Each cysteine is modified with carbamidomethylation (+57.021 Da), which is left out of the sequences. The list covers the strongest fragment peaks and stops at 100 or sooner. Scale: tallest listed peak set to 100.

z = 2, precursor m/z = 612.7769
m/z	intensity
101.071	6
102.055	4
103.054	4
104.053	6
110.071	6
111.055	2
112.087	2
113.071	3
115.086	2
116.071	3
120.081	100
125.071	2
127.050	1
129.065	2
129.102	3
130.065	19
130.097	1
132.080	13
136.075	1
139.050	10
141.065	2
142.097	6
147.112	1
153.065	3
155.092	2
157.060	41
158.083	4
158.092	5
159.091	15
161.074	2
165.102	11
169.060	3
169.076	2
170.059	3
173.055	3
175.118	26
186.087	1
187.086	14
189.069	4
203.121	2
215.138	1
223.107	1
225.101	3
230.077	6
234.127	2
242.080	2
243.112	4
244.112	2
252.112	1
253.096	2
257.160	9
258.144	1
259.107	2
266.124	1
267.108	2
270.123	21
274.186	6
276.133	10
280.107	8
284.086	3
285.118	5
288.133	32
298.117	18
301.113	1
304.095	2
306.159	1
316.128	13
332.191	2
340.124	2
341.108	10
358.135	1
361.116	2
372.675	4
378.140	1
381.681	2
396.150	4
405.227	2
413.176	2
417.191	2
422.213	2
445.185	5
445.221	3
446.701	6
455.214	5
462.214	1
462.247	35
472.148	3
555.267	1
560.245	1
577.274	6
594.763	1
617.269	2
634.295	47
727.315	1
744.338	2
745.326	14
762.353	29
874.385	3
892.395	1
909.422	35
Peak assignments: 175.118 (y1 +R) | 274.186 (y2 +V) | 405.227 (y3 +M) | 462.247 (y4 +G) | 577.274 (y5 +D) | 634.295 (y6 +G) | 762.353 (y7 +Q) | 381.681 (y7++) | 909.422 (y8 +F) | 455.214 (y8++) | 316.128 (b2 +EW) | 158.092 (y1-NH3) | 257.160 (y2-NH3) | 445.221 (y4-NH3) | 560.245 (y5-NH3) | 617.269 (y6-NH3) | 744.338 (y7-H2O) | 745.326 (y7-NH3) | 372.675 (y7-H2O++) | 892.395 (y8-NH3) | 446.701 (y8-NH3++) | 298.117 (b2-H2O) | 445.185 (b3-H2O) | 102.055 (a1) | 288.133 (a2) | 161.074 (internal-GM-CO) | 173.055 (internal-GD) | 186.087 (internal-QG) | 189.069 (internal-GM) | 230.077 (internal-GDG) | 276.133 (internal-FQ) | 301.113 (internal-QGD) | 304.095 (internal-DGM) | 358.135 (internal-QGDG) | 361.116 (internal-GDGM) | 462.214 (internal-WFQ) | 101.071 (imm(Q)) | 104.053 (imm(M)) | 112.087 (imm(R-NH3)) | 120.081 (imm(F)) | 159.091 (imm(W))
Peptide matches: {"EWFQGDGMVR": 0.99}
Mods: none
Bond coverage: 8 of 9
Order taken from the database: E1-W2

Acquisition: Species: Brugia malayi. Worm lysis in SDS/DTT, FASP trypsin digestion, optional Fbs1-GYR N-glycopeptide enrichment, PNGase F deglycosylation in 18O water; nanoLC C18 (Aurora 25 cm) 180 min gradient, Q Exactive, top-10 stepped-energy HCD, technical triplicates. Conditions of this sample: material: whole worms; time: adult male; treatment: PNGase F deglycosylation in 18O water; extract: total tryptic peptides (no enrichment). Digestion enzyme: trypsin. The peptides were measured on Q Exactive.